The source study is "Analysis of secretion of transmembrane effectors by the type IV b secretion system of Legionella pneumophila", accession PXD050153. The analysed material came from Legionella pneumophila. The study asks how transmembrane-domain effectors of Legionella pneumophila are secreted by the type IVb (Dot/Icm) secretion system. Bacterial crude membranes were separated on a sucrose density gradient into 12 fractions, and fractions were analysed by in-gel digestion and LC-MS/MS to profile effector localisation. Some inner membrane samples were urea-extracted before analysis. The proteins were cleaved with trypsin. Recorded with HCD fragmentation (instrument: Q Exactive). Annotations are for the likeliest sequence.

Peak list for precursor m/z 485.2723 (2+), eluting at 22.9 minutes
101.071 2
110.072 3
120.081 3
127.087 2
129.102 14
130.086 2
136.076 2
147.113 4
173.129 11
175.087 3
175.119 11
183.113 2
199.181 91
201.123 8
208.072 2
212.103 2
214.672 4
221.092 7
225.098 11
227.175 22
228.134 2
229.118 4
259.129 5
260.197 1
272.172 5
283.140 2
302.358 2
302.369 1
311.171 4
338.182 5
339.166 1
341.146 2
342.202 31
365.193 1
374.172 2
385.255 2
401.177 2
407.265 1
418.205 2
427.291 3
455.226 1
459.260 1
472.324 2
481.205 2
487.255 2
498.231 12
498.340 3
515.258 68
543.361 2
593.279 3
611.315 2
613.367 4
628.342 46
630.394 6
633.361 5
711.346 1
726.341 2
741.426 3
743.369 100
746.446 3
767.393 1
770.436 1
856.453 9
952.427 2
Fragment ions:
* 175.119 = y1 +R
* 418.205 = y3 +NE
* 515.258 = y4 +P
* 628.342 = y5 +I
* 743.369 = y6 +D
* 856.453 = y7 +I
* 227.175 = b2 +LI
* 342.202 = b3 +D
* 401.177 = y3-NH3
* 498.231 = y4-NH3
* 611.315 = y5-NH3
* 726.341 = y6-NH3
* 199.181 = a2
* 201.123 = int(ID-CO)
* 212.103 = int(PN)
* 229.118 = int(ID)
* 341.146 = int(PNE)
Putative IDs:
* LIDIPNER [99%]
Molecular formula: C42H72N12O14 | Theoretical neutral mass: 968.5291 Da | Intensity explained: 73% | Backbone bonds with an ion: 6 of 7 | Precursor neutral mass: 968.530 Da | Order not shown by the fragments: N6-E7